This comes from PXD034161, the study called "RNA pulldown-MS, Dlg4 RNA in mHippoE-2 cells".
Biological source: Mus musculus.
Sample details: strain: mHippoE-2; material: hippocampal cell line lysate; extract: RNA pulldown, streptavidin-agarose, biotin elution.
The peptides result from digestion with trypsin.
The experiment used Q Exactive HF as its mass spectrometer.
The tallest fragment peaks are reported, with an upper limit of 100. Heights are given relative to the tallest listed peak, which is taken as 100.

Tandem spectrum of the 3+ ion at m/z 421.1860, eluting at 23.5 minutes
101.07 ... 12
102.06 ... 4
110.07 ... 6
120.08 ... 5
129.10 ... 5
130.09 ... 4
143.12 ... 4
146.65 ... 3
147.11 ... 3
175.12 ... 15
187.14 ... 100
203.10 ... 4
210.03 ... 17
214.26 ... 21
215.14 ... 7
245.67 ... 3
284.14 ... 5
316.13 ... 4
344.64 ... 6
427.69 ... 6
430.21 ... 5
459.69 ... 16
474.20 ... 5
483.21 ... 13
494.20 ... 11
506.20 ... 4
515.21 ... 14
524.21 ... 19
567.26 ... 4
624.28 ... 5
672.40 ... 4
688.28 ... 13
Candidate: TLETEGHGM[Oxidation]DR
Reliability: 0.99
Precursor error: -3.4 ppm
Explained intensity: 69%
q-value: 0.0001
Neutral mass: 1260.536 Da
Residues whose order the peaks leave open: T1-L2, T4-E5, G8-D10
Marked peaks:
175.12	y1
494.20	y4
316.13	y5 2+
688.28	y6
344.64	y6 2+
459.69	y8 2+
524.21	y9 2+
215.14	b2
430.21	y4-CH4SO
567.26	y5-CH4SO
284.14	y5-CH4SO 2+
624.28	y6-CH4SO
427.69	y8-CH4SO 2+
515.21	y9-H2O 2+
187.14	a2
102.06	E immonium
110.07	H immonium